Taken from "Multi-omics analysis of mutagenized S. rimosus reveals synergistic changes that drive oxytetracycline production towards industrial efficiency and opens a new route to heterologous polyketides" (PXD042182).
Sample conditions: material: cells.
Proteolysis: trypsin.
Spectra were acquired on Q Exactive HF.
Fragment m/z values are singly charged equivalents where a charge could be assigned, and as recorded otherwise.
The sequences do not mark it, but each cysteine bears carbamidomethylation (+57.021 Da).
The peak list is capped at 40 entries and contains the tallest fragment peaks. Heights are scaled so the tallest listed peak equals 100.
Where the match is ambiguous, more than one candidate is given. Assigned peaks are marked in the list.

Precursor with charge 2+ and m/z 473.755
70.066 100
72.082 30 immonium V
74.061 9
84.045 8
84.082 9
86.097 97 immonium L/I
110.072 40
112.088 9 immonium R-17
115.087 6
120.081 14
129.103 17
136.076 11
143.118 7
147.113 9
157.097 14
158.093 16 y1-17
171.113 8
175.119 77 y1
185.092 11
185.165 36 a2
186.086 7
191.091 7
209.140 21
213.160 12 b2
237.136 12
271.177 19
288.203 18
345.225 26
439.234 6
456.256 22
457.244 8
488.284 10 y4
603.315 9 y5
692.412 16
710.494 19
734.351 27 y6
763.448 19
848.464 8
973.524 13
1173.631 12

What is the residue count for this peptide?
8 residues.

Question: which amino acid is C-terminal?
Arginine (R).

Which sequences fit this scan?
LVMDVVDR, 98%